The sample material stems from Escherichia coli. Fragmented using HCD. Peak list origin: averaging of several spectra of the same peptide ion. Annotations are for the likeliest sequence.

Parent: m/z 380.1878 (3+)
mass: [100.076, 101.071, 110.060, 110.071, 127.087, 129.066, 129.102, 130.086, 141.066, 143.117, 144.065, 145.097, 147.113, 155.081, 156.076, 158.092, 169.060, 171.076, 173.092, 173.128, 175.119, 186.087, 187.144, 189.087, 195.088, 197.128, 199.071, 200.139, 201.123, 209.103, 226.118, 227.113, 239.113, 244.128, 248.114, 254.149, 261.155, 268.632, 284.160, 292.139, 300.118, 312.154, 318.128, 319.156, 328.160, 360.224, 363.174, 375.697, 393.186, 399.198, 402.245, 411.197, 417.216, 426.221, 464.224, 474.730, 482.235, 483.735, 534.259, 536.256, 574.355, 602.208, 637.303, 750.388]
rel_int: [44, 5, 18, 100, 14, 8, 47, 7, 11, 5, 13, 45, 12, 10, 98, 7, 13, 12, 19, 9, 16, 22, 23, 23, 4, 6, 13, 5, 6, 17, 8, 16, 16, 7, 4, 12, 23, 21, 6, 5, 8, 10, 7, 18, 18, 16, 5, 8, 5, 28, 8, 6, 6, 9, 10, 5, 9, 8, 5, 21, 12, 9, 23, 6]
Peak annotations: 156.076: y1, 227.113: y2, 328.160: y3, 399.198: y4, 536.256: y5, 268.632: y5++, 637.303: y6, 319.156: y6++, 750.388: y7, 375.697: y7++, 426.221: y8++, 483.735: y9++, 534.259: y10++, 173.092: b2, 209.103: y2-H2O, 417.216: y8-H2O++, 474.730: y9-H2O++, 155.081: b2-H2O, 145.097: a2, 226.118: ATA-H2O internal, 239.113: TH internal, 244.128: ATA internal, 300.118: TDT-H2O internal, 318.128: TDT internal, 411.197: THAT internal, 110.071: immonium H
First choice: ATDTLTHATAH (confidence 0.99)
PTMs: none | Elemental formula: C47H75N15O18 | Matched intensity: 53% | Bonds covered: 10 of 10 | Protein match: Cytochrome bo(3) ubiquinol oxidase subunit 3 (cyoC, P0ABJ3) | Protein positions: 2-12